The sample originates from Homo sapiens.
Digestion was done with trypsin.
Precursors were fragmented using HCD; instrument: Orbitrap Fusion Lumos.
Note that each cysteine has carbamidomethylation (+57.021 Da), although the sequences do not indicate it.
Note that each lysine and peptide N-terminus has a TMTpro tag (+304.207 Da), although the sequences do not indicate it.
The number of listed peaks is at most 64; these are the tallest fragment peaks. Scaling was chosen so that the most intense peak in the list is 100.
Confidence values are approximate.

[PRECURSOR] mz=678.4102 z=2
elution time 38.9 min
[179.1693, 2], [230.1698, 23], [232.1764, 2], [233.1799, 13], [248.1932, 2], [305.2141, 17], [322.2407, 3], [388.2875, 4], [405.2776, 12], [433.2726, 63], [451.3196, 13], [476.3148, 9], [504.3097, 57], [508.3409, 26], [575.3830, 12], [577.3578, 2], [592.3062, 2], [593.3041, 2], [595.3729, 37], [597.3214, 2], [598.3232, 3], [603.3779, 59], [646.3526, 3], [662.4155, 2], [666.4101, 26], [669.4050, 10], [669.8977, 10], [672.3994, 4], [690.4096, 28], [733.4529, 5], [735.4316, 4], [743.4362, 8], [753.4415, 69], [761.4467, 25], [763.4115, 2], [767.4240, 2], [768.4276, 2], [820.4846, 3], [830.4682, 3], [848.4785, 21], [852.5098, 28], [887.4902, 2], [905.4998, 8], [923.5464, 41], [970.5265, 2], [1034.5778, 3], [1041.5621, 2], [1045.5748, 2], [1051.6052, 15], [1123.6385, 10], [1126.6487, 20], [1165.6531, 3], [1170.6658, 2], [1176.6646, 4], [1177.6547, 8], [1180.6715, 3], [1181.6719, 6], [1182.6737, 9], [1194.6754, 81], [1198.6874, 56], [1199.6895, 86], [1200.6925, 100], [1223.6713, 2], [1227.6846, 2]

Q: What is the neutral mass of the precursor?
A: Subtract 1.00728 from the m/z and multiply the result by 2: 1354.806 Da.

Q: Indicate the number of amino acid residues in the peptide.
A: Its length is 8 residues.

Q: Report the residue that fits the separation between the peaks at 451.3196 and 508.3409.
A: Gap of 57.0213 observed, consistent with residue mass 57.0215 for glycine (G).

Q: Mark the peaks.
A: whole tag at 305.2141; a1 at 405.2776; b1 at 433.2726; y1 at 451.3196; a2 at 476.3148; b2 at 504.3097; y2 at 508.3409; a3 at 575.3830; y3-18 at 577.3578; y3 at 595.3729; b3 at 603.3779; a4 at 662.4155; y4 at 666.4101; precursor-18^2+ at 669.4050; precursor-17^2+ at 669.8977; b4-18 at 672.3994; b4 at 690.4096; a5 at 733.4529; y5-18 at 735.4316; b5-18 at 743.4362; y5 at 753.4415; b5 at 761.4467; a6 at 820.4846; b6-18 at 830.4682; b6 at 848.4785; y6 at 852.5098; b7-18 at 887.4902; b7 at 905.4998; y7 at 923.5464

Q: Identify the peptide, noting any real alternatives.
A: QAVSASGK 0.99

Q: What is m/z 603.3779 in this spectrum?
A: m/z 603.3779 corresponds to b3, i.e. the first 3 residues (QAV), charge 1+.